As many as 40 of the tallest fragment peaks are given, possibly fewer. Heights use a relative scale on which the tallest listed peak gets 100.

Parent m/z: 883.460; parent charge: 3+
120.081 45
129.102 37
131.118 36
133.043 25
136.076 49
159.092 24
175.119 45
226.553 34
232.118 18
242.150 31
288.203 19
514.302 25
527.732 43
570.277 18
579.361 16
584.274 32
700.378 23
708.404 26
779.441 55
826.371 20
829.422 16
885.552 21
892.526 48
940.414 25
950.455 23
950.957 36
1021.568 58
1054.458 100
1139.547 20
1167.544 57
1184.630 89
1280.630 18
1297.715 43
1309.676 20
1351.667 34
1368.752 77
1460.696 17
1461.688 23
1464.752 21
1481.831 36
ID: FRETYENNIIALYELAELYKR (0.99)
Cleavages seen: 13 of 20 | Protein match: Tetratricopeptide repeat protein (Ferpe_1288, H9UCX5) | Order taken from the database: F1-E6, L18-K20
Peak labels:
175.119  y1
579.361  y4
708.404  y5
779.441  y6
892.526  y7
1021.568  y8
1184.630  y9
1297.715  y10
1368.752  y11
1481.831  y12
826.371  b6
940.414  b7
1054.458  b8
527.732  b8++
1167.544  b9
584.274  b9++
1280.630  b10
1351.667  b11
1464.752  b12
1139.547  a9
120.081  imm(F)
136.076  imm(Y)

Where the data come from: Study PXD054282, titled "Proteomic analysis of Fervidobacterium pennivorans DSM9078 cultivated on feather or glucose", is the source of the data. The sample was obtained from Fervidobacterium pennivorans DSM 9078. Cleavage enzyme: trypsin. Acquisition instrument: Orbitrap Exploris 480.